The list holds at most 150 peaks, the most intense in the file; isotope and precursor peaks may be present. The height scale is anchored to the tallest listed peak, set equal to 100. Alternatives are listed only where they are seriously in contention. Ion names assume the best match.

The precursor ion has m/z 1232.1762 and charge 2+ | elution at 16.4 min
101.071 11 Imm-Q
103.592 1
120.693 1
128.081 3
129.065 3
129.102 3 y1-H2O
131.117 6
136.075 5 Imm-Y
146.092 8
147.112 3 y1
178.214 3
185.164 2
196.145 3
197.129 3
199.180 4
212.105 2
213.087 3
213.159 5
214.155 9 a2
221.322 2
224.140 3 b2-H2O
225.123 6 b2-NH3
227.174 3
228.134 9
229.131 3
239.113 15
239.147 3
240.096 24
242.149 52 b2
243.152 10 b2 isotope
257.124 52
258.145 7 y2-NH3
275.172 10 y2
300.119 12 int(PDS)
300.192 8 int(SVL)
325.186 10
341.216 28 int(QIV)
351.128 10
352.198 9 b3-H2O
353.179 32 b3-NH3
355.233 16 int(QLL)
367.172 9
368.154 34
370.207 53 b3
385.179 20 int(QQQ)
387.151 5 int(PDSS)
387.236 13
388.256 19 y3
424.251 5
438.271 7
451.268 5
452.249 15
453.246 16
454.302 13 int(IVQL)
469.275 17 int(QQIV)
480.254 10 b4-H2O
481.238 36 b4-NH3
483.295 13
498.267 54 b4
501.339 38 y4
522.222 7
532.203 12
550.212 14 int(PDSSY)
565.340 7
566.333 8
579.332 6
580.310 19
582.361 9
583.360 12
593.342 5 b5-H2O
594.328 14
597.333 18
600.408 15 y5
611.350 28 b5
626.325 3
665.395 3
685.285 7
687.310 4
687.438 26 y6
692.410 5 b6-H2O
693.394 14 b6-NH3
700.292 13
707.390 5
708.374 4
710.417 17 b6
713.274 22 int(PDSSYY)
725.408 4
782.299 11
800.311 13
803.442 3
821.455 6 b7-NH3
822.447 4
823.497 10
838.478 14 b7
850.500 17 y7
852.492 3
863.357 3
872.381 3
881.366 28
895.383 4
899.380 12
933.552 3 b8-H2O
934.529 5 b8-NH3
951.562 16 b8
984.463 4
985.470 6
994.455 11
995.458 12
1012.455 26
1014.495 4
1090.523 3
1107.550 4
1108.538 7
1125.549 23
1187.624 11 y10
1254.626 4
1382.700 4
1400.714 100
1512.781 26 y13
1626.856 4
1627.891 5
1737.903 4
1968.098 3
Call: IQQQIVQLLPDSSYYSVLLQK [confident, 99%]
Formula: C113H183N27O34; Calculated mass: 2462.3421 Da; Mass error: -1.7 ppm; Share of listed intensity explained: 49%; Backbone bonds with an ion: 15 of 20; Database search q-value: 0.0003; Order not fixed by the main ion series: I1-Q2, L9-D11, S12-Y14

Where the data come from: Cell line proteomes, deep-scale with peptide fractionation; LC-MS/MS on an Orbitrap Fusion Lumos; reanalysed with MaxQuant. Protein digestion was performed with trypsin. MS used: Orbitrap Fusion Lumos.